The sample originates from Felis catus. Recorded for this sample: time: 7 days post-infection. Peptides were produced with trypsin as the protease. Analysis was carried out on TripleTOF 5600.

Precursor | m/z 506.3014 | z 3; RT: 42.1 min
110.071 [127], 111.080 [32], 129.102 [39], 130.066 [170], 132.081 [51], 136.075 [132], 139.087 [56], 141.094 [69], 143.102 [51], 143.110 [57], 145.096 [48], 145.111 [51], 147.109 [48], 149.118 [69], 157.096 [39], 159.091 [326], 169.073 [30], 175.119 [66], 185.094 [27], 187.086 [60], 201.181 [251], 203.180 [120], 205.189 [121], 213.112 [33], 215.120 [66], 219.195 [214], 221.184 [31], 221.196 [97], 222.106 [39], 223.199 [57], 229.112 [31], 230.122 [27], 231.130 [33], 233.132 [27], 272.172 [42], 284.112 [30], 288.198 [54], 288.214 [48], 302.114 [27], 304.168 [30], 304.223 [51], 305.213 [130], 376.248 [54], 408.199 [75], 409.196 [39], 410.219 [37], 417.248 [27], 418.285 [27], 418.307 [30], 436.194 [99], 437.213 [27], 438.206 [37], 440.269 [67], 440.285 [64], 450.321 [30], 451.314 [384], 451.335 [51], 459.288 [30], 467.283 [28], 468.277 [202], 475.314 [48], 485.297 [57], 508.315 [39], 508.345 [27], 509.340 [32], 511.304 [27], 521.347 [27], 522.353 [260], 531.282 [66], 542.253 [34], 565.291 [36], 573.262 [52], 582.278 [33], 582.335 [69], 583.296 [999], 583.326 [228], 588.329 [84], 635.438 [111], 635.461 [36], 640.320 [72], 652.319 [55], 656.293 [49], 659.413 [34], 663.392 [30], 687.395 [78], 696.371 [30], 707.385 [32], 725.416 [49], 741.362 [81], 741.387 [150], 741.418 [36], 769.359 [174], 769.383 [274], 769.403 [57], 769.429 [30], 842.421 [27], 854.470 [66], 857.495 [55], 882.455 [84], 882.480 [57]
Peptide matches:
  (itraq8)-YDWLLAK(itraq8) | firm
Matched intensity: 40%
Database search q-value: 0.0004
Observed mass: 1515.882 Da
Matched peaks:
583.296,b2
451.314,y1
159.091,W immonium
769.383,b3
522.353,y2
468.277,b1
741.387,a3
136.075,Y immonium
305.213,whole tag
635.438,y3
882.455,b4
854.470,a4
440.285,a1
565.291,b2-H2O
459.288,y5-NH3²⁺